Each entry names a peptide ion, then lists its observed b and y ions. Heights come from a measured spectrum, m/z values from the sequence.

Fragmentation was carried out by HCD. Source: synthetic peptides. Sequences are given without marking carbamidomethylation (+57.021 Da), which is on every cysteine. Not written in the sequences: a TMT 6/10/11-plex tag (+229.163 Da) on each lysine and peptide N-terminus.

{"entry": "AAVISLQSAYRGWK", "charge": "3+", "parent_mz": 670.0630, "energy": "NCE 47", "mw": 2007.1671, "mass": [301.207, 372.244, 376.276, 469.774, 471.313, 562.355, 584.397, 612.838, 619.377, 671.429, 712.896, 769.438, 784.513, 912.572, 938.541, 999.604, 1096.610, 1224.669, 1337.753, 1424.785], "h": [63, 100, 42, 1, 91, 10, 38, 2, 28, 33, 2, 1, 5, 2, 1, 1, 3, 2, 1, 3], "annotation": ["b1", "b2", "y1", "y5++", "b3", "y2", "b4", "y8++", "y3", "b5", "y10++", "y11++", "b6", "b7", "y5", "b8", "y7", "y8", "y9", "y10"]}

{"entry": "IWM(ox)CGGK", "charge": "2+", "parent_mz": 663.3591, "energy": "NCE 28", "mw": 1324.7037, "mass": [343.254, 376.276, 433.297, 490.319, 492.236, 529.334, 650.349, 676.369, 797.385, 836.400, 983.464], "h": [100, 7, 6, 21, 11, 30, 33, 12, 19, 4, 31], "annotation": ["b1", "y1", "y2", "y3", "y6++", "b2", "y4", "b3", "y5", "b4", "y6"]}

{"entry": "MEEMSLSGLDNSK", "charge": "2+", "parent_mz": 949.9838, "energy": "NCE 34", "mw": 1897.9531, "mass": [361.211, 376.276, 463.308, 490.253, 577.351, 619.296, 692.378, 750.336, 837.368, 862.483, 949.515, 1037.484, 1062.599, 1094.506, 1149.631, 1207.590, 1280.672, 1322.617, 1409.714], "h": [27, 36, 27, 36, 91, 55, 27, 36, 36, 27, 100, 18, 18, 18, 27, 18, 18, 36, 9], "annotation": ["b1", "y1", "y2", "b2", "y3", "b3", "y4", "b4", "b5", "y6", "y7", "b7", "y8", "b8", "y9", "b9", "y10", "b10", "y11"]}

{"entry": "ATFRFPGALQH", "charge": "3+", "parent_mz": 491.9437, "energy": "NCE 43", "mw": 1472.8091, "mass": [156.077, 301.207, 353.216, 402.255, 426.750, 475.276, 503.787, 539.306, 549.323, 595.848, 622.331, 659.877, 705.424, 1006.567, 1077.604, 1190.688], "h": [100, 12, 23, 19, 6, 2, 31, 33, 13, 6, 1, 2, 4, 12, 8, 1], "annotation": ["y1", "b1", "b4++", "b2", "b5++", "b6++", "b7++", "b8++", "b3", "b9++", "y6", "b10++", "b4", "b7", "b8", "b9"]}

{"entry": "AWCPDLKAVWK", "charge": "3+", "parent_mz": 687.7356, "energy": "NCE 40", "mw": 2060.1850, "mass": [301.207, 376.276, 487.287, 545.363, 562.355, 601.905, 647.317, 659.418, 661.423, 665.373, 700.892, 707.945, 732.461, 750.426, 787.960, 843.466, 859.397, 881.000, 972.481, 1089.719, 1202.802, 1317.829, 1400.776, 1414.882, 1499.844], "h": [100, 56, 56, 13, 79, 93, 63, 4, 32, 36, 31, 43, 55, 16, 21, 12, 82, 12, 11, 5, 5, 3, 4, 12, 3], "annotation": ["b1", "y1", "b2", "y5++", "y2", "y6++", "b3", "y7++", "y3", "b7++", "b8++", "y8++", "y4", "b9++", "y9++", "b10++", "b5", "y10++", "b6", "y5", "y6", "y7", "b8", "y8", "b9"]}

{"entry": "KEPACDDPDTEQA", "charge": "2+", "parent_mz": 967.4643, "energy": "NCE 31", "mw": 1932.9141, "mass": [218.114, 580.313, 587.428, 637.826, 660.284, 686.353, 716.471, 743.866, 775.310, 794.390, 858.911, 884.561, 922.940, 1159.618, 1218.458, 1274.645, 1486.725, 1716.815], "h": [5, 24, 6, 100, 16, 4, 16, 43, 1, 13, 34, 4, 24, 7, 3, 21, 3, 1], "annotation": ["y2", "b6++", "b1", "b7++", "y6", "b8++", "b2", "b9++", "y7", "b10++", "b11++", "b4", "b12++", "b6", "y11", "b7", "b9", "b11"]}

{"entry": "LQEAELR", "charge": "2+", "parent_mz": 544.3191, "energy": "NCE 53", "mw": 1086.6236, "mass": [175.119, 288.203, 343.254, 417.246, 471.313, 488.283, 600.355, 617.325, 671.393, 745.384, 800.435], "h": [100, 61, 44, 2, 38, 8, 37, 1, 9, 1, 2], "annotation": ["y1", "y2", "b1", "y3", "b2", "y4", "b3", "y5", "b4", "y6", "b5"]}

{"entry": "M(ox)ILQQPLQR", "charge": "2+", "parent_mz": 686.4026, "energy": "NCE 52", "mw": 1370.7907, "mass": [175.119, 303.178, 321.190, 377.206, 416.262, 490.290, 513.314, 603.374, 641.373, 731.432, 769.432, 882.516, 995.600], "h": [100, 17, 9, 25, 3, 15, 27, 6, 4, 2, 3, 5, 3], "annotation": ["y1", "y2", "y5++", "b1", "y3", "b2", "y4", "b3", "y5", "b4", "y6", "y7", "y8"]}

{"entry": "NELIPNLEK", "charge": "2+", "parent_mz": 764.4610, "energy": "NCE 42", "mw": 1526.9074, "mass": [344.213, 376.276, 473.256, 505.318, 586.340, 618.402, 699.424, 732.445, 829.498, 910.520, 942.582], "h": [25, 30, 100, 12, 71, 7, 20, 4, 36, 1, 3], "annotation": ["b1", "y1", "b2", "y2", "b3", "y3", "b4", "y4", "y5", "b6", "y6"]}

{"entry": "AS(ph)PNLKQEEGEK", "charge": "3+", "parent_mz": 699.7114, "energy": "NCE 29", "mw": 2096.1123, "mass": [301.207, 376.276, 468.206, 505.318, 562.340, 575.325, 639.355, 653.374, 679.301, 691.382, 703.876, 709.916, 766.938, 768.397, 792.385, 815.464, 820.425, 861.429, 948.484], "h": [7, 11, 28, 2, 9, 8, 5, 11, 2, 12, 8, 7, 2, 5, 2, 100, 4, 2, 4], "annotation": ["b1", "y1", "b2", "y2", "y3", "b6++", "b7++", "y7++", "b4", "y4", "b8++", "y8++", "y9++", "b9++", "b5", "y10++", "y5", "b11++", "y6"]}